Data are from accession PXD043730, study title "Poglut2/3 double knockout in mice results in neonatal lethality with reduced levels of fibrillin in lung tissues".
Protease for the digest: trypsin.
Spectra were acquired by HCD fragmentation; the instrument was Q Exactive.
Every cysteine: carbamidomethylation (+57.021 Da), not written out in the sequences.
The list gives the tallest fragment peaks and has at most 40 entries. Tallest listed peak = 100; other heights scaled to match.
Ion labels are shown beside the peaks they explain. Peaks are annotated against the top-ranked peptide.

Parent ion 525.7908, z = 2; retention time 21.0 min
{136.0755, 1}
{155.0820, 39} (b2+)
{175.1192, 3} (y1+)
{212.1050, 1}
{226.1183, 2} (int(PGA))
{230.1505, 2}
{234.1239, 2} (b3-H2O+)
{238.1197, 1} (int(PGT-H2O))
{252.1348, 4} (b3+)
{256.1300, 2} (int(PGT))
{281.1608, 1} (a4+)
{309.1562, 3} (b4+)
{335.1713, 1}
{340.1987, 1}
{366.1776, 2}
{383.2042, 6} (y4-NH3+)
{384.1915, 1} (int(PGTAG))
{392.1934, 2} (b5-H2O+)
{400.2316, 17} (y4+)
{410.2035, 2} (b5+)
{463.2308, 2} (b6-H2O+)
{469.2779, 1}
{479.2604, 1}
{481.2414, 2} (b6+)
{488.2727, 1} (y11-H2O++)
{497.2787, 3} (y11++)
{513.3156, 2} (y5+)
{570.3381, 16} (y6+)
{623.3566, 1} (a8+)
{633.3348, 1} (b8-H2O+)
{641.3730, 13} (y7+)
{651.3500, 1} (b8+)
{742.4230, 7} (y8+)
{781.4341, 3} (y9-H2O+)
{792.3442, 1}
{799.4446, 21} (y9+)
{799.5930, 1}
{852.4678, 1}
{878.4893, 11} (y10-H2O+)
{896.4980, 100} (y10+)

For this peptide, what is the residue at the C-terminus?
R (arginine).

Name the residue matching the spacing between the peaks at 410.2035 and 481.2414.
The gap is 71.0379, which matches alanine (A), residue mass 71.0371.

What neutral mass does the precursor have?
The neutral mass is 1049.567 Da, from (m/z − 1.00728) × 2.

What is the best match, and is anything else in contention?
1. GPPGTAGIPGAR (prob. 99%)

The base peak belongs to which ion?
Assignment for m/z 896.4980: y10+, i.e. the last 10 residues (PGTAGIPGAR), charge 1+.

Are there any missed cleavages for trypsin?
It has none.